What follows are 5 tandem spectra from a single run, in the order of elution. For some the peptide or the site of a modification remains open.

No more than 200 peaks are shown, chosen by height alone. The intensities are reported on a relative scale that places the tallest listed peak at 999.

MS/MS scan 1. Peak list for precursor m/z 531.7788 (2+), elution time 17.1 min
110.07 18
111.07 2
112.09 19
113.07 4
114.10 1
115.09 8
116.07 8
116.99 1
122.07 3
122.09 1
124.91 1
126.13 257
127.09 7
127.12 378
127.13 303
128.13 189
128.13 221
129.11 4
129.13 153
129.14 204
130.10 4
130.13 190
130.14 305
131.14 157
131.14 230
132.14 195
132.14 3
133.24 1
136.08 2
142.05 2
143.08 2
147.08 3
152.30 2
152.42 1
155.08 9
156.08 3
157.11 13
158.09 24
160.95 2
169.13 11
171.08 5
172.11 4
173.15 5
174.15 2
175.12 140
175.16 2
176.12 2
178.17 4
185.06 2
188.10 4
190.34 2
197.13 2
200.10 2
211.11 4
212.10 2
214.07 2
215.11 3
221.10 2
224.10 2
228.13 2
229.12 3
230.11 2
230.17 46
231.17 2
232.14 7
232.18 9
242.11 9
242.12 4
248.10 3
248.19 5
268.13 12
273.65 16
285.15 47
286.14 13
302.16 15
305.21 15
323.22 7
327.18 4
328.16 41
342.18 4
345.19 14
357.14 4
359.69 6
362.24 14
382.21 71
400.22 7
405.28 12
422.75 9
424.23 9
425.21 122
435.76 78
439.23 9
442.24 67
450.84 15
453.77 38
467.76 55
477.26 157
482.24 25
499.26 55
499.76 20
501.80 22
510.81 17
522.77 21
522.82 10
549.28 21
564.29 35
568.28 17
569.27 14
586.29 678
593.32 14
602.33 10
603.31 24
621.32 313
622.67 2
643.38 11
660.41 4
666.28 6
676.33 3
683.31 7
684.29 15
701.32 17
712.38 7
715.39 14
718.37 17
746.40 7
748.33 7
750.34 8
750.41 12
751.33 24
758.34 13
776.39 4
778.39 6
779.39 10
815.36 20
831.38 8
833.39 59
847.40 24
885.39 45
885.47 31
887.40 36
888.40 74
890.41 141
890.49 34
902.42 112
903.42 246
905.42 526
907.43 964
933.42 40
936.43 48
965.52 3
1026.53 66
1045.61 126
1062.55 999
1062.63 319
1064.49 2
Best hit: [TMTpro]-GDSGPP[Oxidation]GR
Confidence: 75%
Runners-up: anything else (confidence 25%)
Peaks accounted for: R-NH3 immonium = 112.09, reporter ion = 126.13, reporter ion = 127.12, reporter ion = 127.13, reporter ion = 128.13, reporter ion = 128.13, R immonium = 129.11, reporter ion = 129.13, reporter ion = 129.14, reporter ion = 130.13, reporter ion = 130.14, reporter ion = 131.14, reporter ion = 131.14, reporter ion = 132.14, reporter ion = 132.14, y1-H2O = 157.11, y1-NH3 = 158.09, y1 = 175.12, y1 isotope = 176.12, y2-NH3 = 215.11, int(SGP-H2O) = 224.10, y2 = 232.14, int(SGP) = 242.11, int(GPP[Oxidation]) = 268.13, whole tag = 305.21, y3-H2O = 327.18, y3-NH3 = 328.16, y3 = 345.19, int(DSGP) = 357.14, b1 = 362.24, y4-H2O = 424.23, y4-NH3 = 425.21, y4 = 442.24, b2 = 477.26, y5-NH3 = 482.24, y5 = 499.26, prec-H2O++ = 522.77, b3 = 564.29, y6-H2O = 568.28, y6-NH3 = 569.27, y6 = 586.29, a4 = 593.32, b4-H2O = 603.31, b4 = 621.32, y7-H2O = 683.31, y7-NH3 = 684.29, y7 = 701.32, b5 = 718.37, prec = 1062.55

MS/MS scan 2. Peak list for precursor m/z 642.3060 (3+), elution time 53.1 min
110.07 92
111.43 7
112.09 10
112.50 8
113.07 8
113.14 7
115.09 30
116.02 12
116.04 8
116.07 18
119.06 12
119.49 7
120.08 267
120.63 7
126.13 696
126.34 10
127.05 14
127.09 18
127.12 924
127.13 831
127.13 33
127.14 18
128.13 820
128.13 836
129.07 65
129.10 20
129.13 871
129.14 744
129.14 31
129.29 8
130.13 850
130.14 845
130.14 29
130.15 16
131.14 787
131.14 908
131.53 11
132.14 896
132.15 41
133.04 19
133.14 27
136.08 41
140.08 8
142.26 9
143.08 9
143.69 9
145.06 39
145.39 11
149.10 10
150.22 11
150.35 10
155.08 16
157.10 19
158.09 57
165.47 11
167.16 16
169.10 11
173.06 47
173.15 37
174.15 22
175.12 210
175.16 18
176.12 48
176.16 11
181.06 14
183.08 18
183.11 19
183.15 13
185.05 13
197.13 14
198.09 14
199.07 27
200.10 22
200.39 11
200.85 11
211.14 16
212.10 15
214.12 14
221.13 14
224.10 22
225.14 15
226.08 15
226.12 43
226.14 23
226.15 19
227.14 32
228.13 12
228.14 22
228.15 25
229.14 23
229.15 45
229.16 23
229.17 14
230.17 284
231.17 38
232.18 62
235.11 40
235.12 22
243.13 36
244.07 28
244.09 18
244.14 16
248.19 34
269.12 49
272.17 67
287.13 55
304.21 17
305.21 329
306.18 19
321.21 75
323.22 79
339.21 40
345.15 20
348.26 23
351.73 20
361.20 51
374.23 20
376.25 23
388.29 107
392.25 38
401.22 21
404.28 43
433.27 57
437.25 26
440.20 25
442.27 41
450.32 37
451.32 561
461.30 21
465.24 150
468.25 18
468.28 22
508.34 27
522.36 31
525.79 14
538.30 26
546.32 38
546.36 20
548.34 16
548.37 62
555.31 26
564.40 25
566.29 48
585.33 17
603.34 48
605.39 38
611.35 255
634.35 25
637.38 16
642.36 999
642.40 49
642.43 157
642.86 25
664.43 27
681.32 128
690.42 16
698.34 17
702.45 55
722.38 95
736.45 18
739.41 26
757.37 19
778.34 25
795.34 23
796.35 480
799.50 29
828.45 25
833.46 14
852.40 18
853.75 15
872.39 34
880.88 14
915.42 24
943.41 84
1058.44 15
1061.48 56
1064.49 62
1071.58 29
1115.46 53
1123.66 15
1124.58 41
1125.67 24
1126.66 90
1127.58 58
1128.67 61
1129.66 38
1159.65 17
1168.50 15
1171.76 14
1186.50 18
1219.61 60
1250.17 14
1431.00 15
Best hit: [TMTpro]-C[Carbamidomethyl]TDDFN[Deamidated]GAQC[Carbamidomethyl]K[TMTpro]
Confidence: 95%
Peaks accounted for: F immonium = 120.08, reporter ion = 126.13, reporter ion = 127.12, reporter ion = 127.13, reporter ion = 127.13, reporter ion = 127.14, reporter ion = 128.13, reporter ion = 128.13, reporter ion = 129.13, reporter ion = 129.14, reporter ion = 129.14, reporter ion = 130.13, reporter ion = 130.14, reporter ion = 130.14, reporter ion = 130.15, reporter ion = 131.14, reporter ion = 131.14, reporter ion = 132.14, reporter ion = 132.15, C(cam) immonium = 133.04, reporter ion = 133.14, int(N[Deamidated]GA) = 244.09, whole tag = 305.21, y2++ = 306.18, a1 = 437.25, y1 = 451.32, b1 = 465.24, a2 = 538.30, b2 = 566.29, y2 = 611.35, b3 = 681.32, y3-NH3 = 722.38, y3 = 739.41, b4-H2O = 778.34, b4 = 796.35, a5 = 915.42, b5 = 943.41, b6 = 1058.44, b7 = 1115.46, b8-H2O = 1168.50, b8 = 1186.50

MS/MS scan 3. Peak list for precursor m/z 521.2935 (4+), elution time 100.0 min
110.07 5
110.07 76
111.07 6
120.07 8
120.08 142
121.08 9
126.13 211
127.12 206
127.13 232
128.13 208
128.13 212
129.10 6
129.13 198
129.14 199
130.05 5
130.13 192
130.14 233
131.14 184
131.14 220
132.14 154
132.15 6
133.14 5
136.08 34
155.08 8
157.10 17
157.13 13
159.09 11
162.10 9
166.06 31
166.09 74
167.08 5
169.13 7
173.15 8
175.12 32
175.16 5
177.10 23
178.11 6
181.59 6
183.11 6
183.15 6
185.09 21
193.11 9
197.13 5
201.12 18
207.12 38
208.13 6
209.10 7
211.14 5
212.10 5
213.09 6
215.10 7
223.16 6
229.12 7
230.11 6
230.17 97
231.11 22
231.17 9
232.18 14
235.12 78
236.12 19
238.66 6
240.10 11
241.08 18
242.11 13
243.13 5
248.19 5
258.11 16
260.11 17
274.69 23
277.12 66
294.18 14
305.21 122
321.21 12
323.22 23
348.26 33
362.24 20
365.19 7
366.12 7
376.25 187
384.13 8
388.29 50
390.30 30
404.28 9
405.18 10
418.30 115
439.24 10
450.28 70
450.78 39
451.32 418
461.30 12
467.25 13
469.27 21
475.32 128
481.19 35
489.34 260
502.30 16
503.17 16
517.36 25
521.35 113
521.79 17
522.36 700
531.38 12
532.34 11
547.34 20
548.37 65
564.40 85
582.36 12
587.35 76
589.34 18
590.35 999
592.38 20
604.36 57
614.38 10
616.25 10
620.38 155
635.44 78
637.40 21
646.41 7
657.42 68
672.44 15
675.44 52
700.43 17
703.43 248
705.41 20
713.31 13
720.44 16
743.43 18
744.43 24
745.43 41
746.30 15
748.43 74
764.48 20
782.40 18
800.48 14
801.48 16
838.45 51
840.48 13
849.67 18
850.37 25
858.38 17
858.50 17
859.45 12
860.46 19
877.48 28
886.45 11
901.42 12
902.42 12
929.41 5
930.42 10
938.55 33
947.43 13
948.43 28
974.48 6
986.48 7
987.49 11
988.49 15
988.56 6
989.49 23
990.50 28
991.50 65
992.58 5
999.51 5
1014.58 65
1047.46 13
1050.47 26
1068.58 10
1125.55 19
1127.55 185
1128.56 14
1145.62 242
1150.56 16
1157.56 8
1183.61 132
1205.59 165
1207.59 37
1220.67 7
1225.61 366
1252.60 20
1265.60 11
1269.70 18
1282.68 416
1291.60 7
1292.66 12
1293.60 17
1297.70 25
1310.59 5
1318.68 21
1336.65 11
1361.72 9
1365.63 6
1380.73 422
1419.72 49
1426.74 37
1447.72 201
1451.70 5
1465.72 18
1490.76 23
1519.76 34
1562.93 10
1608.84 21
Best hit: [TMTpro]-AVDIPHMDIEALK[TMTpro] plus a sodium ion in place of a proton (+21.982 Da), site not determined
Confidence: 90%
Peaks accounted for: H immonium = 110.07, H immonium isotope = 111.07, reporter ion = 126.13, reporter ion = 127.12, reporter ion = 127.13, reporter ion = 128.13, reporter ion = 128.13, reporter ion = 129.13, reporter ion = 129.14, reporter ion = 130.13, reporter ion = 130.14, reporter ion = 131.14, reporter ion = 131.14, reporter ion = 132.14, reporter ion = 132.15, reporter ion = 133.14, int(IP-CO) = 183.15, int(DI-CO) = 201.12, int(PH-CO) = 207.12, int(PH-CO) isotope = 208.13, int(IP) = 211.14, int(VD) = 215.10, int(DI) = 229.12, int(PH) = 235.12, int(PH) isotope = 236.12, int(IE) = 243.13, whole tag = 305.21, a1 = 348.26, b1 = 376.25, y1 = 451.32, b6++ = 469.27, b2 = 475.32, int(PHMD[Cation:Na]) = 503.17, y2 = 564.40, b3 = 590.35, int(PHMD[Cation:Na]I) = 616.25, y3 = 635.44, a4 = 675.44, b4 = 703.43, y4 = 764.48, b5 = 800.48, y6 = 1014.58, b7 = 1068.58, y7 = 1145.62, b8 = 1205.59, y8 = 1282.68, b9 = 1318.68, y9-H2O = 1361.72, a10 = 1419.72, b10 = 1447.72

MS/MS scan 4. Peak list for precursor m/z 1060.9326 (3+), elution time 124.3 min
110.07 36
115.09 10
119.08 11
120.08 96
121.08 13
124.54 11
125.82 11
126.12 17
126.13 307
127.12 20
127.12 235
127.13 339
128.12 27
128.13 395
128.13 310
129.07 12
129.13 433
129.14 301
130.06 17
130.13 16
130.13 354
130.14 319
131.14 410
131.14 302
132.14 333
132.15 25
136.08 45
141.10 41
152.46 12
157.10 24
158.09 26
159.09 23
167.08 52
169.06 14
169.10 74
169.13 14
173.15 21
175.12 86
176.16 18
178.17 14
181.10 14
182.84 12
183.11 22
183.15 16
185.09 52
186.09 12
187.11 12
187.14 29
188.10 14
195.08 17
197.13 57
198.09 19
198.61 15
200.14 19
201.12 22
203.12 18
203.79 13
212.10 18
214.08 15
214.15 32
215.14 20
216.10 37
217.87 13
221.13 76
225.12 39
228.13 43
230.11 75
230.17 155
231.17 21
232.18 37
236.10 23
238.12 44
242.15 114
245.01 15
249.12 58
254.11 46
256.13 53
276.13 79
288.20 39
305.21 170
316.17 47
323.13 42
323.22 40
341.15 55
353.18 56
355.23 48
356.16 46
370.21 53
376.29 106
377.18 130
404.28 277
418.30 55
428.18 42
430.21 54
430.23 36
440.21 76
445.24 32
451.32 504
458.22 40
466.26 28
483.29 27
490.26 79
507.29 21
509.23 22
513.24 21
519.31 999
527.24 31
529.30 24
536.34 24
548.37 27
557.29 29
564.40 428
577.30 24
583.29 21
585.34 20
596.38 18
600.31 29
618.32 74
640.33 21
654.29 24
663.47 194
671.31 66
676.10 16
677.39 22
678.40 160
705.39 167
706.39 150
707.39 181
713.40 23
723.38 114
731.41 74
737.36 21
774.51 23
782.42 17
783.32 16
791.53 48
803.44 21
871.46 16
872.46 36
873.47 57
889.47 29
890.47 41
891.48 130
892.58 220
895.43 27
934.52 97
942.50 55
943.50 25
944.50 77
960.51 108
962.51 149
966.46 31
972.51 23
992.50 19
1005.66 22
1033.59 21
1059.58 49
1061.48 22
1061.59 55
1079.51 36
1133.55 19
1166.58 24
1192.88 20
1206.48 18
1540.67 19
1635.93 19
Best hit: TFQLQLLSPSSSVVPAFNTGTITQVIK[TMTpro]
Confidence: 90%
Peaks accounted for: F immonium = 120.08, F immonium isotope = 121.08, reporter ion = 126.12, reporter ion = 126.13, reporter ion = 127.12, reporter ion = 127.12, reporter ion = 127.13, reporter ion = 128.12, reporter ion = 128.13, reporter ion = 128.13, reporter ion = 129.13, reporter ion = 129.14, reporter ion = 130.13, reporter ion = 130.13, reporter ion = 130.14, reporter ion = 131.14, reporter ion = 131.14, reporter ion = 132.14, reporter ion = 132.15, a2 = 221.13, b2 = 249.12, whole tag = 305.21, int(PAF) = 316.17, int(LQL) = 355.23, int(QLQ) = 370.21, b3 = 377.18, int(PAFN) = 430.21, y1 = 451.32, int(PSSSV) = 458.22, int(QLQL) = 483.29, b4 = 490.26, int(PSSSVV) = 557.29, y2 = 564.40, b5-H2O = 600.31, b5 = 618.32, y3 = 663.47, b6-H2O = 713.40, b6 = 731.41, y4-NH3 = 774.51, y4 = 791.53, y5 = 892.58, y6 = 1005.66, y17++ = 1033.59

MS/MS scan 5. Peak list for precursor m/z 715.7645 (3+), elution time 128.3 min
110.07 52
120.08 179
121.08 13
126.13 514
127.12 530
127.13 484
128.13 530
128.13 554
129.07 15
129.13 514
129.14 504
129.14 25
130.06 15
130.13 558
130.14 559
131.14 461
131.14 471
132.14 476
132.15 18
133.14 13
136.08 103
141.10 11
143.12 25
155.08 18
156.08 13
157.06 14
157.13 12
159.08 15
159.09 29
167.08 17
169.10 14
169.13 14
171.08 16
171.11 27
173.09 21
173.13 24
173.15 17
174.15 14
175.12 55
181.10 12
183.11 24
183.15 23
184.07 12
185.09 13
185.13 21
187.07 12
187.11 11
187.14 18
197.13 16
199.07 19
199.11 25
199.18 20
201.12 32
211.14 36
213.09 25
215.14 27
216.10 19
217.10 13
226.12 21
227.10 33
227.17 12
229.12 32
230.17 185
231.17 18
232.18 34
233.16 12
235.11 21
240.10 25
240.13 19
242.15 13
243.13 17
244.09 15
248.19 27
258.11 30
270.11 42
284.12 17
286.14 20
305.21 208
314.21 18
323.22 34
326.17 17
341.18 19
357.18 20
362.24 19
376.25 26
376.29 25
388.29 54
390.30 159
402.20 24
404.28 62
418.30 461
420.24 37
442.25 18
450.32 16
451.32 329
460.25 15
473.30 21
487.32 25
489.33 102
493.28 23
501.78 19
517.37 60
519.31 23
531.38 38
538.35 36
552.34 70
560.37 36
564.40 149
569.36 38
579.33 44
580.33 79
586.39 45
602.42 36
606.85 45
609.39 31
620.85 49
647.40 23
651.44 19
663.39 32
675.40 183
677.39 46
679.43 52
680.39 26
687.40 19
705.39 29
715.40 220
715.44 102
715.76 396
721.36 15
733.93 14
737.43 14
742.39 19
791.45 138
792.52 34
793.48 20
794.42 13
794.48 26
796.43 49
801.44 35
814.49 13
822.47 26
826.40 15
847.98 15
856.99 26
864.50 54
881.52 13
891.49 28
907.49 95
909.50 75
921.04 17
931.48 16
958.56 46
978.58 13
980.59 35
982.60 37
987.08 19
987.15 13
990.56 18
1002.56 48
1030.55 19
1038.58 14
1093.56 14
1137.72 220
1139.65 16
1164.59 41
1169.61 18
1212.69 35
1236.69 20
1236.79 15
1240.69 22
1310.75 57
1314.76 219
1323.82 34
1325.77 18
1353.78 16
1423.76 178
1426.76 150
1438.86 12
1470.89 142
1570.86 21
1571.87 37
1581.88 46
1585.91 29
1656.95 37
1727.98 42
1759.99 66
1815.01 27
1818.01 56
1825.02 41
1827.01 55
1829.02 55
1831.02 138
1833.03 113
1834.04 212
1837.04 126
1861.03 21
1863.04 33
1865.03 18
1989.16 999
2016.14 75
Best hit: unassigned

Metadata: The biological source of the sample is Mus musculus. Recorded for this sample: material: chondrocytes; extract: total protein (unenriched); fraction: 05. Protease: trypsin. The peptides were measured on Orbitrap Fusion Lumos.